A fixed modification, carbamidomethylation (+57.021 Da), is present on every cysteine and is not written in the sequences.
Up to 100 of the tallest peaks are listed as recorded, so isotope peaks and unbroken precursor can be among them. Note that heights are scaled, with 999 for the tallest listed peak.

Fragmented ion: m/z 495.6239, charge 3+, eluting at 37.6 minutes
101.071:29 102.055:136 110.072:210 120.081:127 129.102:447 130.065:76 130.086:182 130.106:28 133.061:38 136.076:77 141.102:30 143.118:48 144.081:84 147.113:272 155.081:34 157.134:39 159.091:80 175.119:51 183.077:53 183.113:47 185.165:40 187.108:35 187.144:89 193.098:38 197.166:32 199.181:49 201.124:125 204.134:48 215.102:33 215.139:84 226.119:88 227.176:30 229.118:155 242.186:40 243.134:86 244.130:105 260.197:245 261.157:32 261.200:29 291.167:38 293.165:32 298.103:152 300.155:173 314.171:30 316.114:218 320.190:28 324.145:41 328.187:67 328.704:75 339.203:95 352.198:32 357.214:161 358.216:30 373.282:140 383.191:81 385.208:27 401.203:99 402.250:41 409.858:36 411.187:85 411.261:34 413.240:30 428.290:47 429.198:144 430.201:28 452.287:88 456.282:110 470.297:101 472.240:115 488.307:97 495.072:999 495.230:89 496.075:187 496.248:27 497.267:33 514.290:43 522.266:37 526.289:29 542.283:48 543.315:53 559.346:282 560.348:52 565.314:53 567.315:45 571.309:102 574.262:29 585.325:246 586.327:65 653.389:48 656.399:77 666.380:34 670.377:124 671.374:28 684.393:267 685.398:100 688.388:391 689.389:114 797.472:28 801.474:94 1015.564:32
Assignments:
- 129.102: y1-H2O
- 688.388: y6
- 559.346: y5
- 147.113: y1
- 684.393: b6
- 585.325: b5
- 260.197: y2
- 316.114: EAD internal
- 130.086: y1-NH3
- 300.155: ADL internal
- 357.214: b3
- 229.118: b2
- 298.103: EAD-H2O internal
- 429.198: LEAD internal
- 373.282: y3
- 102.055: imm(E)
- 201.124: a2
- 670.377: y6-H2O
- 472.240: DKLD internal
- 689.389: y6 isotope
- 456.282: KLDV internal
- 244.130: DK internal
- 470.297: b4
- 685.398: b6 isotope
- 488.307: y4
- 339.203: b3-H2O
- 801.474: y7
- 187.144: y3(2+)
- 452.287: b4-H2O
- 243.134: LE internal
- 215.139: LE-CO internal
- 656.399: a6
- 328.187: LDV internal
- 586.327: b5 isotope
- 560.348: y5 isotope
- 199.181: LL-CO internal
- 567.315: b5-H2O
- 242.186: y2-H2O
- 187.108: DV-CO internal
- 666.380: b6-H2O
- 215.102: DV internal
- 293.165: b5(2+)
- 1015.564: y9
- 358.216: b3 isotope
- 227.176: LL internal
- 413.240: VLEA internal
- 314.171: LEA internal
- 261.200: y2 isotope
- 130.106: y1-H2O isotope
- 671.374: y6-H2O isotope
- 430.201: LEAD internal isotope
- 797.472: b7
First choice: LDKLDVLEADLLK, 99%
Molecular formula: C67H117N15O22 | Calculated monoisotopic mass: 1483.8498 Da | Mass error: +0.1 ppm | Share of listed intensity explained: 61% | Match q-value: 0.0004

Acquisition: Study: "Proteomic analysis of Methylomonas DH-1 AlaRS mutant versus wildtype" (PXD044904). organism=Methylomonas sp. Sample details: strain: DH-1; material: cells; medium: nitrate mineral salts medium with 20% methane. Proteins were proteolysed with trypsin. Fragment spectra were generated by HCD and measured on Q Exactive Plus.